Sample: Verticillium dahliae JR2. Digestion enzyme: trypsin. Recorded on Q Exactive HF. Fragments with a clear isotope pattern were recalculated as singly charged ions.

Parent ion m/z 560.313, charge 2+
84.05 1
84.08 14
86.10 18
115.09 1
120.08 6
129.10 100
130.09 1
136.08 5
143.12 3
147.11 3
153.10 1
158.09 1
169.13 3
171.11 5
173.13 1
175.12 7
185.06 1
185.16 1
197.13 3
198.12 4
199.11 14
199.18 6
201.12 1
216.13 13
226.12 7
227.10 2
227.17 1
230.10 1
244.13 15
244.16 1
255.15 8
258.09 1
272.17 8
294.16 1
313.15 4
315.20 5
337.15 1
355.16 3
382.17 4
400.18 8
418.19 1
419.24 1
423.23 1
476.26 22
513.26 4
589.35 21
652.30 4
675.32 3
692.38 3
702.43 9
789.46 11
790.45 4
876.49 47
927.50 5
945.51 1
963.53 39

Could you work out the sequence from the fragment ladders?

For precursor m/z 560.313 and charge 2+: neutral mass 1118.611 Da.

The y ions, taken from the C-terminus, build up from water plus a proton (19.018):
y1 175.12: +156.10 = R
y2 272.17: +97.05 = P
y3 419.24: +147.07 = F
y4 476.26: +57.02 = G
y5 589.35: +113.09 = L/I
y6 702.43: +113.08 = L/I
y7 789.46: +87.03 = S
y8 876.49: +87.03 = S
y9 963.53: +87.04 = S
Between the last y ion and the whole peptide (MH+): 156.09 = V with the terminal +57.02

b ladder, starting at 1.007 for a proton, read from the N-terminus:
b2 244.13: +243.12 = a gap that may be D + K, or R + S (this step gives no order)
b4 418.19: +174.06 = maybe S + S
b? 945.51: +527.32 = a stretch of undetermined residues
End of the b ladder to MH+ - H2O: 156.10 = R

The peptide comes out as (cam)-VSSSILGFPR, calculated mass 1118.608 Da. The ladders do not distinguish L from I.

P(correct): 0.85
Matched peaks: y1 175.12, y2 272.17, y3 419.24, y4 476.26, y5 589.35, y6 702.43, y7 789.46, y8 876.49, y9 963.53, b2 244.13, b4 418.19, b9 945.51, y1-NH3 158.09, y2-NH3 255.15, b2-H2O 226.12, b3-H2O 313.15, b4-H2O 400.18, b5-H2O 513.26, b9-H2O 927.50, a1 129.10, a2 216.13, internal LG-CO 143.12, internal LG 171.11, internal SI-CO 173.13, internal IL-CO 199.18, internal SI 201.12, internal IL 227.17, immonium L/I 86.10, immonium F 120.08